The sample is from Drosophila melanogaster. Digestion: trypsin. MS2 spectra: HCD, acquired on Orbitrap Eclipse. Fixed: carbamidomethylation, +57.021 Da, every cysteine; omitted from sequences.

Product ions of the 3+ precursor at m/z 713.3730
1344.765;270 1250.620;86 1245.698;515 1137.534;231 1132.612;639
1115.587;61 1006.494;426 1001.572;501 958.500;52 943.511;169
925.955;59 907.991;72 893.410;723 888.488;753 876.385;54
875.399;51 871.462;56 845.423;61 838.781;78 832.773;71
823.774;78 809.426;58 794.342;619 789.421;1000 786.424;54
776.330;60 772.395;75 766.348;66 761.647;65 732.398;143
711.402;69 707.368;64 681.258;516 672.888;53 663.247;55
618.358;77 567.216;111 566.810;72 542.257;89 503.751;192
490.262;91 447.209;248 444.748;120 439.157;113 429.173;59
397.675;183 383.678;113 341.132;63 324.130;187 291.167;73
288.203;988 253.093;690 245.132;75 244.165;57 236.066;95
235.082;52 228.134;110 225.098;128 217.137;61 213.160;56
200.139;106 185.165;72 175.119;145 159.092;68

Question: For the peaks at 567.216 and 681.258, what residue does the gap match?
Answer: The gap equals 114.042 and corresponds to asparagine (N), which has a residue mass of 114.043.

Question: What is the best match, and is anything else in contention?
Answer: DHADQNIVIMLVGNKSDLR - 0.99

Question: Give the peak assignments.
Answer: 789.421 -> y7 | 288.203 -> y2 | 888.488 -> y8 | 893.410 -> b8 | 253.093 -> b2 | 1132.612 -> y10 | 794.342 -> b7 | 681.258 -> b6 | 1245.698 -> y11 | 1001.572 -> y9 | 1006.494 -> b9 | 1344.765 -> y12 | 447.209 -> b8++ | 1137.534 -> b10 | 503.751 -> b9++ | 324.130 -> b3 | 397.675 -> b7++ | 943.511 -> y17++ | 175.119 -> y1 | 732.398 -> y6 | 225.098 -> a2 | 444.748 -> y8++ | 439.157 -> b4 | 567.216 -> b5 | 228.134 -> int(NI) | 200.139 -> int(NI-CO) | 490.262 -> y4 | 1250.620 -> b11 | 618.358 -> y5 | 772.395 -> y7-NH3 | 245.132 -> int(IM) | 566.810 -> y10++ | 907.991 -> y16++ | 185.165 -> int(IV-CO) | 766.348 -> a7 | 707.368 -> precursor-H2O+++ | 341.132 -> b6++ | 217.137 -> int(IM-CO) | 1115.587 -> y10-NH3 | 776.330 -> b7-H2O | 429.173 -> int(ADQN) | 925.955 -> b17++ | 213.160 -> int(IV) | 871.462 -> y8-NH3 | 663.247 -> b6-H2O | 876.385 -> b8-NH3 | 672.888 -> y12++ | 235.082 -> b2-H2O | 875.399 -> b8-H2O

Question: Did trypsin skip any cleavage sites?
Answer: 1: after K15.

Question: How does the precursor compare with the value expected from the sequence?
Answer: The calculated value is m/z 713.3723, and the resulting error is +1.0 ppm.

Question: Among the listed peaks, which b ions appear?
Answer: b2, b3, b4, b5, b6, b7, b8, b9, b10, b11 and b17.